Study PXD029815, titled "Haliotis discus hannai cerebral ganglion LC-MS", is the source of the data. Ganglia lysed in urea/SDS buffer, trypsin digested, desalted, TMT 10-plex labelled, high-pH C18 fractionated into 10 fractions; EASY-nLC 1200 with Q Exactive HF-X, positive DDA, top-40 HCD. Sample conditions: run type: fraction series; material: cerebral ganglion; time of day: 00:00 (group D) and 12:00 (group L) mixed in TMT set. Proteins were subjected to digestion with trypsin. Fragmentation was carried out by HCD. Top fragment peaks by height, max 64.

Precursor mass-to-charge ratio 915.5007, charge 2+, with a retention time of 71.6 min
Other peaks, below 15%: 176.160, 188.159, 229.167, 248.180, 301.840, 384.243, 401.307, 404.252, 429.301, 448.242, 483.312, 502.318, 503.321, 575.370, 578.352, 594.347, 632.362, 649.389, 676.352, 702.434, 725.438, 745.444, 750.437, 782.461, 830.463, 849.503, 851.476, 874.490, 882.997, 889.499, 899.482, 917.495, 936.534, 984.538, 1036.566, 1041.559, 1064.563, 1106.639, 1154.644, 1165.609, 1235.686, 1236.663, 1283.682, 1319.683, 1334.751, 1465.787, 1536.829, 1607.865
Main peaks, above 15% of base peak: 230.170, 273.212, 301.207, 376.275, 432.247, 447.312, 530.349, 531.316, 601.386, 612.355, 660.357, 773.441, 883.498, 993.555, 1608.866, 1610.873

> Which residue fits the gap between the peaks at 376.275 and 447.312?
Between the peaks lies a gap of 71.037, matching alanine (A), for which the residue mass is 71.037.

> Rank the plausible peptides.
(tmt)-AMVELGSFTAM(ox)AK(tmt) - confident, 99%

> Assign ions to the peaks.
* 230.170 = tag ion
* 273.212 = a1
* 301.207 = b1
* 376.275 = y1
* 404.252 = a2
* 429.301 = y2-H2O
* 432.247 = b2
* 447.312 = y2
* 503.321 = a3
* 530.349 = y3-CH4SO
* 531.316 = b3
* 594.347 = y3
* 601.386 = y4-CH4SO
* 632.362 = a4
* 660.357 = b4
* 702.434 = y5-CH4SO
* 745.444 = a5
* 773.441 = b5
* 830.463 = b6
* 849.503 = y6-CH4SO
* 883.498 = parent-CH4SO 2+
* 889.499 = a7
* 899.482 = b7-H2O
* 917.495 = b7
* 936.534 = y7-CH4SO
* 993.555 = y8-CH4SO
* 1036.566 = a8
* 1064.563 = b8
* 1106.639 = y9-CH4SO
* 1165.609 = b9
* 1235.686 = y10-CH4SO
* 1319.683 = b11-CH4SO
* 1334.751 = y11-CH4SO
* 1465.787 = y12-CH4SO